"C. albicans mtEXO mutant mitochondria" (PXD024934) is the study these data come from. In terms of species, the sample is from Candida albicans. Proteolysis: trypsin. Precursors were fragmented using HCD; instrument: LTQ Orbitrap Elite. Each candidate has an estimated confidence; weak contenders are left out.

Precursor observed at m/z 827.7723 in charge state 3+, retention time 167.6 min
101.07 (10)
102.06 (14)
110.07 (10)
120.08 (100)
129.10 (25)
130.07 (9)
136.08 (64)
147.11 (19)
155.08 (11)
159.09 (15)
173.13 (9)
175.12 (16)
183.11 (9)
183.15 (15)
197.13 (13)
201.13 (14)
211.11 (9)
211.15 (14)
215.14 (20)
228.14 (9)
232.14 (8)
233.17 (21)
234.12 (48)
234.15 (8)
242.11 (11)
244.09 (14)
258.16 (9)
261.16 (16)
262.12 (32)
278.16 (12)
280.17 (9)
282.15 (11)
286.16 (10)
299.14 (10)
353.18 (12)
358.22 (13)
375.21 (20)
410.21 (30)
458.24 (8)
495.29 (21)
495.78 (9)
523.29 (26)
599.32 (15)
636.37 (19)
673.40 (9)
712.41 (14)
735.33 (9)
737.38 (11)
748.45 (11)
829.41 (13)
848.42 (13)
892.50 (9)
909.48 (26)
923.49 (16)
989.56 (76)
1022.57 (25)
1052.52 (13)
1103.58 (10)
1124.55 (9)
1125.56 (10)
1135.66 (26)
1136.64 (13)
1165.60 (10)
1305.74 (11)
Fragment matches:
* 147.11 = y(1)
* 278.16 = y(2)
* 748.45 = y(6)
* 892.50 = y(8)
* 989.56 = y(9)
* 262.12 = b(2)
* 375.21 = b(3)
* 129.10 = y(1)-H2O
* 458.24 = b(4)-H2O
* 234.12 = a(2)
* 242.11 = int PGS
* 358.22 = int PIF
* 599.32 = int PGSPIF
* 101.07 = immonium Q
* 102.06 = immonium E
* 120.08 = immonium F
* 136.08 = immonium Y
Peptide: NFITLYNQAANEIPGSPIFIMK (90%)
Modified residues: none
Formula: C115H177N27O32S
Calculated mass: 2480.2774 Da
Mass error: +7.1 ppm
Protein: Acetyl-CoA carboxylase (ACC1, A0A1D8PRR7)
Residues: 310-331
Precursor neutral mass: 2480.295 Da